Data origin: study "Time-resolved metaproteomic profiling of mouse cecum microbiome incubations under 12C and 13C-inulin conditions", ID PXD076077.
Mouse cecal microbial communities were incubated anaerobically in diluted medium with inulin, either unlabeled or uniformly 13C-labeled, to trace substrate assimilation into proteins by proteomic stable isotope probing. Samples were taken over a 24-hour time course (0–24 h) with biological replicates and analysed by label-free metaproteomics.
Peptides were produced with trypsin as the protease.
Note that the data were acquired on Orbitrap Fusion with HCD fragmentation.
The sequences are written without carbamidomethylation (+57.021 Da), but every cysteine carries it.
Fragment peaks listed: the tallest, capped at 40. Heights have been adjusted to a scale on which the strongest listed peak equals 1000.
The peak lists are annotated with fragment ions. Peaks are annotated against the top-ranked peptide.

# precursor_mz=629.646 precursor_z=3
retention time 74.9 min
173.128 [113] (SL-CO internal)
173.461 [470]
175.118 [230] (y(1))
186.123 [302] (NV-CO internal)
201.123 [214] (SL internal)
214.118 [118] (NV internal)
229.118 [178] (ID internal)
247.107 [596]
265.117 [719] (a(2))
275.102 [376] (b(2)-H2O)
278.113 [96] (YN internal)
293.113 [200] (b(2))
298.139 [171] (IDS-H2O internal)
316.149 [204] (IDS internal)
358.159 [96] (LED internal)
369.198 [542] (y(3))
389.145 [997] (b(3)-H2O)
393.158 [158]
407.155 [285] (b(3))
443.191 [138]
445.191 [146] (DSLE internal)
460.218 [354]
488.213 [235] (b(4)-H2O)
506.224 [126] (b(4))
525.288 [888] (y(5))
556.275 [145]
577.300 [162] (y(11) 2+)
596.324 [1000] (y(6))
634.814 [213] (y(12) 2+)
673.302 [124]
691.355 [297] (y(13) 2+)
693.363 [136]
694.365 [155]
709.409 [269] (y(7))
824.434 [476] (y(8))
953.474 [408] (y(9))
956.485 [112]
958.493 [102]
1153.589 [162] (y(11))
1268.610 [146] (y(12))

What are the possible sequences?
EYNVIDSLEDIAGVGHR [very strong]